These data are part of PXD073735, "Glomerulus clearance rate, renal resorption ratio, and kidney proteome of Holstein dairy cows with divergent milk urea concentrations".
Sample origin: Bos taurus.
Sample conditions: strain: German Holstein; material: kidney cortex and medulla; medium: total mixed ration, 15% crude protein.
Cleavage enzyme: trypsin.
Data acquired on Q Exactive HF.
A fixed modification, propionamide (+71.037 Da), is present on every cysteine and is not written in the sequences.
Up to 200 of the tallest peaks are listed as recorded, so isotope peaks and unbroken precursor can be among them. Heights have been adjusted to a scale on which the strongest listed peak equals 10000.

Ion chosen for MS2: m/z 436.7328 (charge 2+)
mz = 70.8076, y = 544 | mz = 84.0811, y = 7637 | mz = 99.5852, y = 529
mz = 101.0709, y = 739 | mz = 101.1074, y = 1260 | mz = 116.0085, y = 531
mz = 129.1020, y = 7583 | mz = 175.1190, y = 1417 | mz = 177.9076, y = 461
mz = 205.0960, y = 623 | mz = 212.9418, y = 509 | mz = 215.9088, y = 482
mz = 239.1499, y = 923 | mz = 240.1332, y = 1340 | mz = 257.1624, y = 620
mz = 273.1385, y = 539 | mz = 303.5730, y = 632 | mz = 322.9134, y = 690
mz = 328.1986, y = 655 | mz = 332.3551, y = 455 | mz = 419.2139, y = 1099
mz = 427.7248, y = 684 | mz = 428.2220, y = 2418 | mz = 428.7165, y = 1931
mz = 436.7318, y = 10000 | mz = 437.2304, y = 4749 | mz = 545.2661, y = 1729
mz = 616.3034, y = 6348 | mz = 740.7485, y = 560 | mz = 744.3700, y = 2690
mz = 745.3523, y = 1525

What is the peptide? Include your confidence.
KQASGPER
Reliability: very strong
Not ruled out: -

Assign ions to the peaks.
175.1190: y(1); 545.2661: y(5); 273.1385: y(5)^2; 616.3034: y(6); 744.3700: y(7); 257.1624: b(2); 328.1986: b(3); 239.1499: b(2)-H2O; 240.1332: b(2)-NH3; 101.1074: a(1); 427.7248: p-H2O^2; 428.2220: p-NH3^2; 436.7318: p^2; 84.0811: imm(K-NH3); 101.0709: imm(Q); 437.2304: p^2+i

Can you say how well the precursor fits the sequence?
With a calculated m/z of 436.7329, the error comes to -0.2 ppm.

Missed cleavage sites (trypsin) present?
Uncut after K1; total 1.

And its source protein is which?
Alpha-crystallin B chain (CRYAB, P02510), residues 150 to 157.

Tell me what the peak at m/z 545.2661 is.
You are looking at y(5) at m/z 545.2661, which corresponds to the last 5 residues (SGPER), charge 1+.